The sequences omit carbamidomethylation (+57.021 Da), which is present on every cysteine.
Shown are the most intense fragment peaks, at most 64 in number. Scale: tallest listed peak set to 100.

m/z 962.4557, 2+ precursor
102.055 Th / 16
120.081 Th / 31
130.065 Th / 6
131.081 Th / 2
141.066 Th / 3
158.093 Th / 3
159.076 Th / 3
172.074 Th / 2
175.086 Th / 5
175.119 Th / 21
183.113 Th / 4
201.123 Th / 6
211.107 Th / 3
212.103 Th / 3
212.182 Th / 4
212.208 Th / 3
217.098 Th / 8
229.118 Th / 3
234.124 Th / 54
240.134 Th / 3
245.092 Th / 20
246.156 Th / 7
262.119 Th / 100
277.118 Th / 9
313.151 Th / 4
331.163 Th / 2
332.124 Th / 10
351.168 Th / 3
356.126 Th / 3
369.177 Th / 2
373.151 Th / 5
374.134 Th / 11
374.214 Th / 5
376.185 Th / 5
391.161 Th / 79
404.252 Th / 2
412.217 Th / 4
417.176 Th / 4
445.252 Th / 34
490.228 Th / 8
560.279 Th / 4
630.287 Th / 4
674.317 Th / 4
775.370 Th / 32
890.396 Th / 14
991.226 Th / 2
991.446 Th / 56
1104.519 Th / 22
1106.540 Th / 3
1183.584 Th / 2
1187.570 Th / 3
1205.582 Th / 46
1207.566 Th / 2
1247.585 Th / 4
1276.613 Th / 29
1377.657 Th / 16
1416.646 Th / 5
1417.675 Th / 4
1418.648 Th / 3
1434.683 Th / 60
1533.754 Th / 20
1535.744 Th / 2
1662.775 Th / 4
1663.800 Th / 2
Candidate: NFEVGTATITDTNDAQAR (0.99)
Mods: none | Molecular formula: C79H126N24O32 | Monoisotopic mass: 1922.8970 Da | Mass error: -0.1 ppm | Explained intensity: 88% | Bond coverage: 16 of 17 | Neutral mass: 1922.897 Da | Residues whose order the peaks leave open: N1-F2
What each peak is: 175.119 [y1] | 246.156 [y2] | 374.214 [y3] | 445.252 [y4] | 560.279 [y5] | 674.317 [y6] | 775.370 [y7] | 890.396 [y8] | 991.446 [y9] | 1104.519 [y10] | 1205.582 [y11] | 1276.613 [y12] | 1377.657 [y13] | 1434.683 [y14] | 1533.754 [y15] | 262.119 [b2] | 391.161 [b3] | 490.228 [b4] | 158.093 [y1-17] | 1187.570 [y11-18] | 245.092 [b2-17] | 373.151 [b3-18] | 374.134 [b3-17] | 630.287 [b6-18] | 234.124 [a2] | 131.081 [internal GT-28] | 141.066 [internal GT-18] | 159.076 [internal GT] | 201.123 [internal EV-28] | 211.107 [internal EV-18] | 229.118 [internal EV] | 277.118 [internal FE] | 331.163 [internal GTAT] | 376.185 [internal FEV] | 102.055 [E immonium] | 120.081 [F immonium]

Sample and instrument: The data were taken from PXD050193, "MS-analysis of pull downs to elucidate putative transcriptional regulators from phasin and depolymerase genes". Sample organism: Cupriavidus necator H16. Promoter pull-down assays with crude protein extracts of a Ralstonia eutropha (Cupriavidus necator) H16-derived PHA copolymer-producing strain were used to find putative transcriptional regulators of the phasin gene phaP1 and the depolymerase genes phaZ3 and phaZ5. Extracts came from the growth phase (24 h, basal PHA) and the PHA-accumulation phase (72 h) on canola oil. Recorded for this sample: strain: Re2058/pCB113 (derived from H16); material: promoter pull-down eluate from crude protein extract; medium: mineral salts medium with canola oil and urea; treatment: promoter DNA pull-down. enzyme=trypsin. The measurements were made on Q Exactive HF. The peak lists were processed by MaxQuant, which moves fragments of known charge to their 1+ m/z.